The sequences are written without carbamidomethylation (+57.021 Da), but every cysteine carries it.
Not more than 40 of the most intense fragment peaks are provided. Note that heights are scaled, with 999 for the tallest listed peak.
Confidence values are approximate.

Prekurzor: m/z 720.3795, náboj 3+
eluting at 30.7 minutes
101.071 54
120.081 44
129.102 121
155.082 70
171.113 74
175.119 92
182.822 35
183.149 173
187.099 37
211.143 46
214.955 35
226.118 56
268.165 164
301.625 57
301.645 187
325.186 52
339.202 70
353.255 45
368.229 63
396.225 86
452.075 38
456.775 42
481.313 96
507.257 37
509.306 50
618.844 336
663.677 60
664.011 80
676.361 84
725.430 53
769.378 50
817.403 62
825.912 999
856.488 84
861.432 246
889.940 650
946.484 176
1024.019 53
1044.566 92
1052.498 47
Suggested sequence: LGPLGAP[Oxidation]GEDGRP[Oxidation]GQP[Oxidation]GPIGIR (prob. 35%) / another sequence or form (prob. 65%)
Measured neutral mass: 2158.117 Da
Fragment annotation:
  101.071 Q immonium
  155.082 int. GP
  171.113 b(2)
  175.119 y(1)
  183.149 int. PL-CO
  211.143 int. PL
  268.165 b(3)
  325.186 int. GPLG
  339.202 int. PLGA
  481.313 a(6)
  509.306 b(6)
  618.844 y(12)++
  663.677 y(20)+++
  664.011 y(20)+++ M+1
  676.361 y(13)++
  725.430 y(7)
  817.403 y(16)-NH3++
  825.912 y(16)++
  861.432 y(17)++
  889.940 y(18)++
  946.484 y(19)++

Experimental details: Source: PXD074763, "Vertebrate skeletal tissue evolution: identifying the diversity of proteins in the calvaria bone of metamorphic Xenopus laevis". Taxon: Xenopus laevis. Digestion of the proteins employed trypsin. Precursors were fragmented using HCD; instrument: Q Exactive HF-X.